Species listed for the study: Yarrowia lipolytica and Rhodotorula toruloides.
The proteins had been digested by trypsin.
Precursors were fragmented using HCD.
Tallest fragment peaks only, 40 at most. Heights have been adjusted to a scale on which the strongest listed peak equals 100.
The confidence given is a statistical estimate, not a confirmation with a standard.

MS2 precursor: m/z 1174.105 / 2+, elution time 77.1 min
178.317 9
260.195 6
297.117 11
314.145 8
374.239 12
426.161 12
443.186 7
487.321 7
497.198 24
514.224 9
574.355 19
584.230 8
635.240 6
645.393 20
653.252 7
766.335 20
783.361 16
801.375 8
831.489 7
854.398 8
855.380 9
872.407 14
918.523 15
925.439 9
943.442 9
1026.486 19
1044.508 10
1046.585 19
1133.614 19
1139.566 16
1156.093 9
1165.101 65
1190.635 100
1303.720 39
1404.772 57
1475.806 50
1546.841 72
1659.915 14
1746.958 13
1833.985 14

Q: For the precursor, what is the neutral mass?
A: 2346.195 Da = 2 × (m/z − 1.00728).

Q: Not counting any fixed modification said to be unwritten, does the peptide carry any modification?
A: No.

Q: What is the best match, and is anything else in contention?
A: QGQEASSIAATIGSGASSVASLNLK 0.99

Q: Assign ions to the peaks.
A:
1190.635 → y13
1546.841 → y17
1165.101 → precursor-18(2+)
1404.772 → y15
1475.806 → y16
1303.720 → y14
497.198 → b5-17
645.393 → y6
1133.614 → y12
574.355 → y5
1046.585 → y11
1026.486 → b11-18
1139.566 → b12-18
783.361 → b8-18
918.523 → y9
1659.915 → y18
1833.985 → y20
872.407 → b9
1746.958 → y19
374.239 → y3
426.161 → b4-17
297.117 → b3-17
855.380 → b9-17
943.442 → b10
925.439 → b10-18
514.224 → b5
854.398 → b9-18
584.230 → b6-17
314.145 → b3
801.375 → b8
831.489 → y8
487.321 → y4
443.186 → b4
260.195 → y2

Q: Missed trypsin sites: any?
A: Zero.

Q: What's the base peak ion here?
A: The m/z 1190.635 peak is y13, meaning the last 13 residues (GSGASSVASLNLK), charge 1+.

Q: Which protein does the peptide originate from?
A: Protein transport protein SEC31 (RHTO0S_14e04280g, A0A061BHW5, Rhodotorula toruloides), residues 662 to 686 (not unique: other genes encoding it, 2).

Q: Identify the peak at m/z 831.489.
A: Assignment for m/z 831.489: y8, i.e. the last 8 residues (SVASLNLK), charge 1+.